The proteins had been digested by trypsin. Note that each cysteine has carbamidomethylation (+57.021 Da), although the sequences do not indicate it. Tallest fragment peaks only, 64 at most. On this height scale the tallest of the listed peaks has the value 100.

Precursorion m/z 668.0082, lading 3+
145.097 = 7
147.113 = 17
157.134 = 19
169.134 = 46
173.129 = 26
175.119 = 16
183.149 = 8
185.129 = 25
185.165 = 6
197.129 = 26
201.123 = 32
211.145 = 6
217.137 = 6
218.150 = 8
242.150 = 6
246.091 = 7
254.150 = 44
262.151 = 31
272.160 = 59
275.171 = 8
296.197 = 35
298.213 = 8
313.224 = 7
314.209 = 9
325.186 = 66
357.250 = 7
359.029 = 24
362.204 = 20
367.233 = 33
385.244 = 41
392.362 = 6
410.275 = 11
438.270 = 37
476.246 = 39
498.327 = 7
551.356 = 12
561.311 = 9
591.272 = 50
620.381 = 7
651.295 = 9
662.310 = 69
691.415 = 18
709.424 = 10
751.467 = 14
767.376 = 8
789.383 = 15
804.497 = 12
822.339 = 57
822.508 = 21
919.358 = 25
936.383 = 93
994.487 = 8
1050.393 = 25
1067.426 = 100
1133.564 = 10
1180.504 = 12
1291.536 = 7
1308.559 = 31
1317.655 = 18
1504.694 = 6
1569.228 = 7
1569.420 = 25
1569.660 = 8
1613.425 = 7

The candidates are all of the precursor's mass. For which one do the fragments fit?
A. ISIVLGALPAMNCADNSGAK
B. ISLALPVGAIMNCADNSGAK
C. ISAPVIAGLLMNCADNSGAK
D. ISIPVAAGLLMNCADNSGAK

ISLALPVGAIMNCADNSGAK, candidate B. A count of matched b and y ions gives 12 for A, 19 for B, 15 for C and 15 for D.

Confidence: very high, 99%
Peak annotations: 147.11 = y1 | 218.15 = y2 | 275.17 = y3 | 362.20 = y4 | 476.25 = y5 | 591.27 = y6 | 662.31 = y7 | 822.34 = y8 | 936.38 = y9 | 1067.43 = y10 | 1180.50 = y11 | 1308.56 = y13 | 1504.69 = y15 | 201.12 = b2 | 314.21 = b3 | 385.24 = b4 | 498.33 = b5 | 751.47 = b8 | 822.51 = b9 | 919.36 = y9-NH3 | 1050.39 = y10-NH3 | 1291.54 = y13-NH3 | 296.20 = b3-H2O | 367.23 = b4-H2O | 804.50 = b9-H2O | 173.13 = a2 | 357.25 = a4 | 157.13 = int(LA-CO) | 169.13 = int(PV-CO) | 183.15 = int(LP-CO) | 185.13 = int(LA) | 197.13 = int(PV) | 211.15 = int(LP) | 242.15 = int(GAI) | 246.09 = int(MN) | 254.15 = int(PVG) | 272.16 = int(SLA) | 298.21 = int(LAL) | 325.19 = int(PVGA) | 438.27 = int(PVGAI)